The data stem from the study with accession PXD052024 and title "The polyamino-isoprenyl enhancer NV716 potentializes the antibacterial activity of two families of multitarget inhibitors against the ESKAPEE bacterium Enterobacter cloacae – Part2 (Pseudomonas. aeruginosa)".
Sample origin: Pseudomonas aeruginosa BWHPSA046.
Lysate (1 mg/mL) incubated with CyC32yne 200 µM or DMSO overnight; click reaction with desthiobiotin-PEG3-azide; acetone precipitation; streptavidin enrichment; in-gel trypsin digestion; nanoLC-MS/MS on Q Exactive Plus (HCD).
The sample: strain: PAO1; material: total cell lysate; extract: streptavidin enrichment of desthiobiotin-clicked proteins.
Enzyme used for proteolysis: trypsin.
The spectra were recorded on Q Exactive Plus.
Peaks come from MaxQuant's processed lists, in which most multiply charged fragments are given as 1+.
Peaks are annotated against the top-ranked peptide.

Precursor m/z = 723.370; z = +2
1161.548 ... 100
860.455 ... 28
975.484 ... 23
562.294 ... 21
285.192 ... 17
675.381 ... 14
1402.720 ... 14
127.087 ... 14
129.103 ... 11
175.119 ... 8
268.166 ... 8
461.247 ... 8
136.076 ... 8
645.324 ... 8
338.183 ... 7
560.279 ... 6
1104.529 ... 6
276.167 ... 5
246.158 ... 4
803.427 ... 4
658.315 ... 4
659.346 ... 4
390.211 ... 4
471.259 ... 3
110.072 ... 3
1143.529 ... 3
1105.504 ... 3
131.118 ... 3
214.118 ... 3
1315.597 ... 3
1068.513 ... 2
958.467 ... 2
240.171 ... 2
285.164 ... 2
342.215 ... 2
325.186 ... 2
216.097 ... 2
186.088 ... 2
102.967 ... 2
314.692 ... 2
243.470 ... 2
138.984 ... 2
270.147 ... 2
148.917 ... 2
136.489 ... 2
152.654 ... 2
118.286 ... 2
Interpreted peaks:
175.119	y1 +R
276.167	y2 +T
390.211	y3 +N
461.247	y4 +A
562.294	y5 +T
675.381	y6 +L
803.427	y7 +Q
860.455	y8 +G
975.484	y9 +D
1104.529	y10 +E
1161.548	y11 +G
285.192	b2 +IK[Carbamyl]
342.215	b3 +G
471.259	b4 +E
958.467	y9-NH3
1143.529	y11-H2O
658.315	y12-NH3(2+)
268.166	b2-NH3
325.186	b3-NH3
186.088	int GQ
216.097	int NT
Suggested sequence: IK[Carbamyl]GEDGQLTANTR (prob. 0.80); [Carbamyl]-IKGEDGQLTANTR (prob. 0.05)
Localization is not certain.
Protein: DNA-directed RNA polymerase subunit beta' (rpoC, Q9HWC9)
Position in protein: 556-568